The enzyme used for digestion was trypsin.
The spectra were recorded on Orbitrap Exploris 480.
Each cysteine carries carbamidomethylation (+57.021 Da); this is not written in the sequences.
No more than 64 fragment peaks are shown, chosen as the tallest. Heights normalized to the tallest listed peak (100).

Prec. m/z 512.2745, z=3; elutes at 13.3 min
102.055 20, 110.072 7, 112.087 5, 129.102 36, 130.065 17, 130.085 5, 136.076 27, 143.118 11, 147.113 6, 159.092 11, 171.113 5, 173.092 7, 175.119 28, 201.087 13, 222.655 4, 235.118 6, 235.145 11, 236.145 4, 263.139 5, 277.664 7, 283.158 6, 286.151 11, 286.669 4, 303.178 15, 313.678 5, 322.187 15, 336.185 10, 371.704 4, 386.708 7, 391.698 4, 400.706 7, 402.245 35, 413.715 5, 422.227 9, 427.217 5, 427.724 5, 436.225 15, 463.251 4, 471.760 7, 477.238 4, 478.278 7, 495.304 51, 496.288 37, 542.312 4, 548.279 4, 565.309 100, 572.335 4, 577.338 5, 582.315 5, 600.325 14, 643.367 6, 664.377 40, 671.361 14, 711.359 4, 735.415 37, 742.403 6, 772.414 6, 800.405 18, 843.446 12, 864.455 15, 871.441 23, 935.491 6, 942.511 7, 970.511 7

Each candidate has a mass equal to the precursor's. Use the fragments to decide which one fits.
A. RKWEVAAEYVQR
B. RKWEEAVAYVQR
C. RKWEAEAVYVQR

C (RKWEAEAVYVQR). Per candidate, the matched b and y ions number 9 for A, 12 for B and 18 for C.

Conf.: 99%
Assignments: 175.119 -> y1, 303.178 -> y2, 402.245 -> y3, 565.309 -> y4, 283.158 -> y4++, 664.377 -> y5, 735.415 -> y6, 864.455 -> y7, 935.491 -> y8, 236.145 -> b3++, 600.325 -> b4, 671.361 -> b5, 336.185 -> b5++, 800.405 -> b6, 400.706 -> b6++, 871.441 -> b7, 436.225 -> b7++, 970.511 -> b8, 286.151 -> y2-NH3, 548.279 -> y4-NH3, 582.315 -> b4-H2O, 391.698 -> b6-H2O++, 427.217 -> b7-H2O++, 643.367 -> a5, 772.414 -> a6, 843.446 -> a7, 942.511 -> a8, 143.118 -> int AV-CO, 171.113 -> int AV, 173.092 -> int EA-CO, 201.087 -> int EA, 235.145 -> int VY-CO, 263.139 -> int VY, 102.055 -> Imm-E, 112.087 -> Imm-R-NH3, 136.076 -> Imm-Y, 159.092 -> Imm-W